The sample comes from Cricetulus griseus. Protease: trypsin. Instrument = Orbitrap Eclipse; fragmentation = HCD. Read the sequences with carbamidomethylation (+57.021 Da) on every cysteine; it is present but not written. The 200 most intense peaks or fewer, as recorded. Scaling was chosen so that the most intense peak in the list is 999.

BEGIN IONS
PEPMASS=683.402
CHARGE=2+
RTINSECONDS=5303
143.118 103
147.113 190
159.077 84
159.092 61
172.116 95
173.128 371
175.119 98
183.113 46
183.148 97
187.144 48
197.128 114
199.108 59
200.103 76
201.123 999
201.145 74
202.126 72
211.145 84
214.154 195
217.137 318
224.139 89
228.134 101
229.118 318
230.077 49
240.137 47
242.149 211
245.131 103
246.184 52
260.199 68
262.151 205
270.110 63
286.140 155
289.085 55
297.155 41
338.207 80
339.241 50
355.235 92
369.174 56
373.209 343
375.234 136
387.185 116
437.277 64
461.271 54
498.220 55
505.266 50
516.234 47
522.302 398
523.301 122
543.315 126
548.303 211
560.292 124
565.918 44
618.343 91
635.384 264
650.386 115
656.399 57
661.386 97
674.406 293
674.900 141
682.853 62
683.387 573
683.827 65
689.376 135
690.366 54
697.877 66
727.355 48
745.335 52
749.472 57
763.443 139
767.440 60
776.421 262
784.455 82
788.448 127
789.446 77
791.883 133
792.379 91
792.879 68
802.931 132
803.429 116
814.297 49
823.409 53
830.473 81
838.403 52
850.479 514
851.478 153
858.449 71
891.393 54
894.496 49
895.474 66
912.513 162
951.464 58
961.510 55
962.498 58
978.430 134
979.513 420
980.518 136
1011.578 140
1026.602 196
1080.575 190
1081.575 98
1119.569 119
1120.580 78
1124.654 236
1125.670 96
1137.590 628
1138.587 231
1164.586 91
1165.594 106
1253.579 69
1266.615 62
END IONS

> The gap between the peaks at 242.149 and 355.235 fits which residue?
They sit 113.086 apart, and that matches leucine or isoleucine (L/I) (residue mass 113.084).

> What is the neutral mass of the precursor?
1364.789 Da, where the mass equals 2 times (m/z − 1.00728).

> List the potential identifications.
QLLVQQLGLPEK, high

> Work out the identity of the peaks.
y1 at 147.113 | y3 at 373.209 | y5 at 543.315 | y6 at 656.399 | y7 at 784.455 | y8 at 912.513 | y9 at 1011.578 | y10 at 1124.654 | b2 at 242.149 | b3 at 355.235 | y7-NH3 at 767.440 | y8-H2O at 894.496 | y8-NH3 at 895.474 | b2-H2O at 224.139 | b3-NH3 at 338.207 | b4-NH3 at 437.277 | a2 at 214.154 | prec-H2O²⁺ at 674.406
Likely co-fragmented peptide: DLGTESQIFISR [z=2] - y1 at 175.119 | b2 at 229.118 | y2 at 262.151 | b3 at 286.140 | y3 at 375.234 | b4 at 387.185 | y4 at 522.302 | y5 at 635.384 | y6 at 763.443 | y7 at 850.479 | y8 at 979.513 | y10 at 1137.590